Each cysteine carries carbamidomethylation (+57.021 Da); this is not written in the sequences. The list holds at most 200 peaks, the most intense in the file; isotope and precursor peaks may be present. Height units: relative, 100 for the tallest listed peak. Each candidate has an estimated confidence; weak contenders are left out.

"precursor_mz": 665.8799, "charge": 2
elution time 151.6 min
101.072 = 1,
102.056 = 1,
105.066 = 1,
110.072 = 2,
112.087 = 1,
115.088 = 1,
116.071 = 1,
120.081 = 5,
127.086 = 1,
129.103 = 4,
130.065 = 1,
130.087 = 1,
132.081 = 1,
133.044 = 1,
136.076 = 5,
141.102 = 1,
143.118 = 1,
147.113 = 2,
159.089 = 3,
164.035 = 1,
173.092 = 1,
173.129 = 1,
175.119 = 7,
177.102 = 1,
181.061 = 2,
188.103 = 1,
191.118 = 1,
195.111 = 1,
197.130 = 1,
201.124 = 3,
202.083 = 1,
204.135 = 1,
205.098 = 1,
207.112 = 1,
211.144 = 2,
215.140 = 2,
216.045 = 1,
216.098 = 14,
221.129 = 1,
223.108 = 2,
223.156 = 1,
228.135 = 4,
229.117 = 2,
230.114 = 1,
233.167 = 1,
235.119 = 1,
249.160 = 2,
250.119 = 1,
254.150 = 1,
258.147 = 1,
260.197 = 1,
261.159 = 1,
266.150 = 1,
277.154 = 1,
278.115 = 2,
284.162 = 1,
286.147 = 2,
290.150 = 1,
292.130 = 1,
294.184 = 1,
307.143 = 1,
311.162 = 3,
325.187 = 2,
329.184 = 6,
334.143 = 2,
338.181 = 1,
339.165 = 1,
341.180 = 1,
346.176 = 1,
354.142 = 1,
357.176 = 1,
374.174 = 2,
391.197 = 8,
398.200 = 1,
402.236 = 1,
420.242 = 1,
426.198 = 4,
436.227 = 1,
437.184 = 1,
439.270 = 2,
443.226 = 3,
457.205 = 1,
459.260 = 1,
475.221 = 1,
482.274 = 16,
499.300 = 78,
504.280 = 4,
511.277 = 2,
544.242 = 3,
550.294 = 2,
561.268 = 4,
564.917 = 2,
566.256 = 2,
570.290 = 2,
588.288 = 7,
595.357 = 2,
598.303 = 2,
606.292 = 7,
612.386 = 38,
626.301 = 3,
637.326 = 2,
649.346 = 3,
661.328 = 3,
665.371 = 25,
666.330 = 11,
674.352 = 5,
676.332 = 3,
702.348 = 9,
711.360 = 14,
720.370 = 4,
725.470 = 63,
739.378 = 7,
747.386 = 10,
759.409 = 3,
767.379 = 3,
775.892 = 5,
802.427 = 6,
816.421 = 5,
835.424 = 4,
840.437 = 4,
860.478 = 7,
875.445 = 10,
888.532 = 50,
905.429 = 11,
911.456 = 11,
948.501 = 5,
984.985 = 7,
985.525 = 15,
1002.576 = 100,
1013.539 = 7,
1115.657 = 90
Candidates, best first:
* SQLNYLIPLNR [almost certain]
Calculated mass: 1329.7405 Da | Precursor mass error: +3.6 ppm | Matched intensity: 63% | Bonds covered: 7 of 10 | Organism: Toxoplasma gondii
Fragment assignments: y1 175.12; y4 499.30; y5 612.39; y6 725.47; y7 888.53; y8 1002.58; y9 1115.66; b2 216.10; b3 329.18; b4 443.23; b5 606.29; y4-NH3 482.27; y5-NH3 595.36; b4-NH3 426.20; b6-NH3 702.35; a2 188.10; internal IP 211.14; internal LN 228.14; internal YL-CO 249.16; internal NY-CO 250.12; internal YL 277.15; internal NY 278.12; internal PLN 325.19; internal LNY 391.20; internal LNYL 504.28; Imm-Q 101.07; Imm-R-NH3 112.09; Imm-Y 136.08

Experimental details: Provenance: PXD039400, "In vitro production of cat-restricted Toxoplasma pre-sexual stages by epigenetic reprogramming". Species in the dataset: Homo sapiens and Toxoplasma gondii RH. The sample: strain: RH AP2XII-1 mAID / AP2XI-2 mAID; material: infected human foreskin fibroblast cells; genotype: AP2XII-1 and AP2XI-2 conditional double knockdown (auxin-inducible degron); treatment: indole-3-acetic acid (AP2 depletion); time: 48 h; medium: DMEM with 10% fetal bovine serum. Proteolytic enzyme: trypsin. Spectra were acquired on Q Exactive HF.